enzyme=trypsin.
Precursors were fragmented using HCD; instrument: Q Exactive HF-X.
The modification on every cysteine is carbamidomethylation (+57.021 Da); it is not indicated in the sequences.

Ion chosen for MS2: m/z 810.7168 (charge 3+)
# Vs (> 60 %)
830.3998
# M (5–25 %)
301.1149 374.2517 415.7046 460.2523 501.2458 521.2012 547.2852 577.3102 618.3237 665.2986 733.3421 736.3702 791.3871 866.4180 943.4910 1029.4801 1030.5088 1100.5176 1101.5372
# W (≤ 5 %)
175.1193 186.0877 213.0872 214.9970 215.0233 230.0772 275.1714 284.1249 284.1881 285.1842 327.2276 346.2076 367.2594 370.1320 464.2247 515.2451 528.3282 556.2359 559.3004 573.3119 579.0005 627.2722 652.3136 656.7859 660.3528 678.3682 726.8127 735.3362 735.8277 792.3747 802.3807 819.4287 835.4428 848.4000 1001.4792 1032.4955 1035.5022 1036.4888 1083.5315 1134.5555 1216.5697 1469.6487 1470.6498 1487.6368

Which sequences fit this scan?
AGPHTITMGYANDASLPDASGGAAGK [99%]

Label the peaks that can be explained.
275.1714 -> y3; 346.2076 -> y4; 460.2523 -> y6; 547.2852 -> y7; 618.3237 -> y8; 733.3421 -> y9; 830.3998 -> y10; 415.7046 -> y10²⁺; 943.4910 -> y11; 1030.5088 -> y12; 1101.5372 -> y13; 1216.5697 -> y14; 464.2247 -> b5; 577.3102 -> b6; 678.3682 -> b7; 866.4180 -> b9; 1029.4801 -> b10; 515.2451 -> b10²⁺; 1100.5176 -> b11; 665.2986 -> b13²⁺; 1487.6368 -> b15; 1083.5315 -> y13-H2O; 802.3807 -> y18-H2O²⁺; 559.3004 -> b6-H2O; 660.3528 -> b7-H2O; 791.3871 -> b8-H2O; 848.4000 -> b9-H2O; 656.7859 -> b13-NH3²⁺; 1469.6487 -> b15-H2O; 1470.6498 -> b15-NH3; 735.3362 -> b15-H2O²⁺; 735.8277 -> b15-NH3²⁺; 792.3747 -> b16-NH3²⁺; 186.0877 -> int. AN; 213.0872 -> int. PD; 230.0772 -> int. ND; 284.1249 -> int. PDA; 301.1149 -> int. AND

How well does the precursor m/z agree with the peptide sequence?
Theory gives m/z 810.7167; the error is then +0.2 ppm.

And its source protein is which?
RHD3a, RHD3/Sey1 family GTPase involved in the ER-to-Golgi traffic (RHD3a, D8LTX2), residues 548 to 573.

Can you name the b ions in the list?
b5, b6, b7, b9, b10, b11, b13 and b15.